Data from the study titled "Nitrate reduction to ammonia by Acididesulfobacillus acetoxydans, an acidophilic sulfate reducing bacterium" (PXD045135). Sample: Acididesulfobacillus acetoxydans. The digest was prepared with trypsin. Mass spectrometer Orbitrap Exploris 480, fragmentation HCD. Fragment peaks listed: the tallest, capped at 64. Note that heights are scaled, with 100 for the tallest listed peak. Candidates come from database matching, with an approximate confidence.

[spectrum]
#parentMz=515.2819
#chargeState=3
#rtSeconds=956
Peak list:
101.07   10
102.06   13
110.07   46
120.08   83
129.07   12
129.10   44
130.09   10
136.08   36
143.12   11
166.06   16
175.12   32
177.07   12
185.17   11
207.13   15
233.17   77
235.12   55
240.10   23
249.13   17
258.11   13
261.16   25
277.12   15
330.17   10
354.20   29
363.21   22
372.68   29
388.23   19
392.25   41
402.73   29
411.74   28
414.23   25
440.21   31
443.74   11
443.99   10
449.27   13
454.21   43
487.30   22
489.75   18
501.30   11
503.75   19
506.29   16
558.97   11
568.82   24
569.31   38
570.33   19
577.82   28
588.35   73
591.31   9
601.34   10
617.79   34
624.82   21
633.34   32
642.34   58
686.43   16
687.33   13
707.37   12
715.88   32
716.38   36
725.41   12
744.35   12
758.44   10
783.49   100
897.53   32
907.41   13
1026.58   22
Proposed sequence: IFEQENPGIKVNR
Confidence: very strong
Runners-up: -
Modifications: none; Calculated mass: 1542.8154 Da; Mass error: +5.5 ppm; Bond coverage: 9 of 12; From protein: Bacterial extracellular solute-binding protein (DEACI_0577, A0A8S0XBP5); Protein positions: 65-77; Neutral mass: 1542.824 Da
Annotated peaks: 783.49 y7; 120.08 imm(F); 233.17 a2; 642.34 y11++; 392.25 y7++; 569.31 y10-NH3++; 716.38 y12++ isotope; 633.34 y11-H2O++; 715.88 y12++; 175.12 y1; 897.53 y8; 577.82 y10++; 261.16 b2; 568.82 y10-H2O++; 240.10 EQ-H2O internal; 1026.58 y9; 388.23 y3; 249.13 FE-CO internal; 686.43 y6; 277.12 FE internal; 449.27 y8++; 258.11 EQ internal; 102.06 imm(E); 707.37 y12-NH3++; 101.07 imm(Q)
Likely interfering peptide: TYREHGYVLDPHTAVAAR [z=4] - 487.30 y5; 588.35 y6; 687.33 b5; 725.41 y7; 744.35 b6; 907.41 b7